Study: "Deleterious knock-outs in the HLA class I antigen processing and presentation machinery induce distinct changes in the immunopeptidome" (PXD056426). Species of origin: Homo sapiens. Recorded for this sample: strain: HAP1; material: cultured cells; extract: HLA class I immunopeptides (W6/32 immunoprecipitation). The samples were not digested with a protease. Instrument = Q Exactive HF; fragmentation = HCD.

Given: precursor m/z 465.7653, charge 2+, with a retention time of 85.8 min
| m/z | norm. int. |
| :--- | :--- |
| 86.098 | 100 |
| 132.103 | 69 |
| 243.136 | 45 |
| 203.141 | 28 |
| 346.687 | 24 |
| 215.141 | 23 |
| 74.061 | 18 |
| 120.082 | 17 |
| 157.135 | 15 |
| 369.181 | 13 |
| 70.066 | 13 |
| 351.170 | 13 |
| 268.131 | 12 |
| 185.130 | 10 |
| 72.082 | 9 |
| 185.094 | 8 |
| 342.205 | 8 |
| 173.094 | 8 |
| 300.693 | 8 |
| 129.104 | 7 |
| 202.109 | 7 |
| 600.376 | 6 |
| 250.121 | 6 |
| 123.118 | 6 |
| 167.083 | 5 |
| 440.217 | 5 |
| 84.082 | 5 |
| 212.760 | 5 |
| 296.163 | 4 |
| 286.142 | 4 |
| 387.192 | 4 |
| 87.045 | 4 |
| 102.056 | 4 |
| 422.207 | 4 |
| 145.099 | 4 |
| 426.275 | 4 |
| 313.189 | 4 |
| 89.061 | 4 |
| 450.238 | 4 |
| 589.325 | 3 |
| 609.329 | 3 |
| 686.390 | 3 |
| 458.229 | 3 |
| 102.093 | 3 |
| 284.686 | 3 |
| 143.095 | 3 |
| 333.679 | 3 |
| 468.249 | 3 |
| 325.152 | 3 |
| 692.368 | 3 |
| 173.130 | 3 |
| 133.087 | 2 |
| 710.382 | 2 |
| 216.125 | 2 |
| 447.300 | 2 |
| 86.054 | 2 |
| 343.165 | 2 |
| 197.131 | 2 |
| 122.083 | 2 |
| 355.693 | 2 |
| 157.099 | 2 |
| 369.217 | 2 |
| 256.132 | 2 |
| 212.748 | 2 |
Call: LEVPSTTAL
Certainty: 0.99
Monoisotopic mass: 929.5070 Da
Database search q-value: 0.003
Organism: Homo sapiens
Precursor neutral mass: 929.516 Da
Residues the ladder does not order: L1-E2, P4-T7
Interpreted peaks: 86.10 [immonium L/I], 132.10 [y_1], 243.14 [b_2], 203.14 [y_2], 215.14 [a_2], 74.06 [immonium T], 70.07 [immonium P], 268.13 [internal PST-H2O], 185.13 [y_2-H2O], 72.08 [immonium V], 185.09 [internal PS], 342.21 [b_3], 173.09 [internal TA], 167.08 [internal PS-H2O], 286.14 [internal PST], 387.19 [internal PSTT], 102.06 [immonium E], 145.10 [internal TA-CO], 589.33 [y_6], 609.33 [b_6-H2O], 458.23 [internal PSTTA], 710.38 [b_7-H2O], 197.13 [internal VP], 157.10 [internal PS-CO]